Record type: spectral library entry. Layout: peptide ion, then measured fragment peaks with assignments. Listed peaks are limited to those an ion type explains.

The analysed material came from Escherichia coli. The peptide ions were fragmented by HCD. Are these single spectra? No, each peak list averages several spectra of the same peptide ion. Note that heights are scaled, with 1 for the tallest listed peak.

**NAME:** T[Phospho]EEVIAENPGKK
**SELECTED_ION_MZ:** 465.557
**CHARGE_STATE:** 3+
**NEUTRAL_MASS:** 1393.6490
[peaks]
147.113  0.156 = y1
213.087  0.061 = b2-H3PO4
275.207  0.061 = y2
283.176  0.273 = int PGK
372.204  0.057 = y7(2+)
428.748  0.134 = y8(2+)
429.281  0.454 = y4
543.324  0.202 = y5
672.367  0.334 = y6
743.403  1.000 = y7
856.487  0.654 = y8
955.557  0.121 = y9
How sure: 0.99

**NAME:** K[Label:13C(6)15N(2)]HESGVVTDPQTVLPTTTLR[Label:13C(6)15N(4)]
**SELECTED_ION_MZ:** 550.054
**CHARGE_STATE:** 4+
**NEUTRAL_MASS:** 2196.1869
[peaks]
101.071  0.144 = immonium Q
110.071  0.341 = immonium H
171.112  0.113 = int PT-CO
181.097  0.065 = int PT-H2O
185.092  0.095 = int DP-CO
185.127  0.299 = y1
187.144  0.078 = int TL-CO
198.123  0.060 = int PQ-CO
199.107  0.092 = int PT
213.086  0.057 = int DP
215.138  0.057 = int TL
226.118  0.316 = int PQ
239.113  0.060 = int HE-CO
267.108  0.064 = int HE
274.174  0.104 = b2
309.155  0.423 = int PQT-H2O
327.165  0.126 = int PQT
349.706  0.091 = y6(2+)
385.206  0.062 = b3-H2O
399.258  0.052 = y3
481.244  0.131 = b9(2+)
500.305  0.160 = y4
547.270  0.062 = b5
601.353  0.237 = y5
618.344  0.072 = a6
628.326  0.071 = b6-H2O
646.338  0.281 = b6
680.392  0.156 = y6-H2O
698.405  1.000 = y6
745.406  0.131 = b7
811.489  0.216 = y7
846.453  0.053 = b8
943.468  0.068 = b9-H2O
961.480  0.306 = b9
1011.602  0.060 = y9
How sure: 0.99

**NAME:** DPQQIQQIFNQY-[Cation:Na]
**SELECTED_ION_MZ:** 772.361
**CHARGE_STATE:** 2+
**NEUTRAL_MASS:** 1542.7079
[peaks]
120.081  1.000 = immonium F
136.076  0.716 = immonium Y
185.092  0.647 = a2
213.087  0.441 = b2
226.119  0.419 = int PQ
243.109  0.304 = int NQ
257.125  0.194 = int QQ
262.119  0.190 = int FN
323.135  0.282 = b3-H2O
341.145  0.311 = b3
354.178  0.352 = int PQQ
446.164  0.399 = y3
469.203  0.603 = b4
582.291  0.273 = b5
593.232  0.564 = y4
706.323  0.347 = y5
834.378  0.273 = y6
962.433  0.714 = y7
1058.501  0.203 = y8-NH3
1075.522  0.807 = y8
1186.554  0.286 = y9-NH3
1203.576  0.525 = y9
1331.655  0.220 = y10
How sure: 0.99

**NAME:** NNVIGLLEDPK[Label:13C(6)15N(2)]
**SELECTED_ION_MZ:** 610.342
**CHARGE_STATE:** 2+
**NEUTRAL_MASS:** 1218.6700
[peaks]
102.055  0.089 = immonium E
137.116  0.508 = y1-H2O
155.126  0.256 = y1
201.098  0.097 = a2
212.066  0.370 = b2-NH3
229.092  0.729 = b2
234.168  0.192 = y2-H2O
252.179  1.000 = y2
311.134  0.107 = b3-NH3
328.161  0.233 = b3
358.160  0.114 = int LED
413.238  0.070 = int GLLE
779.437  0.101 = y7
How sure: 0.99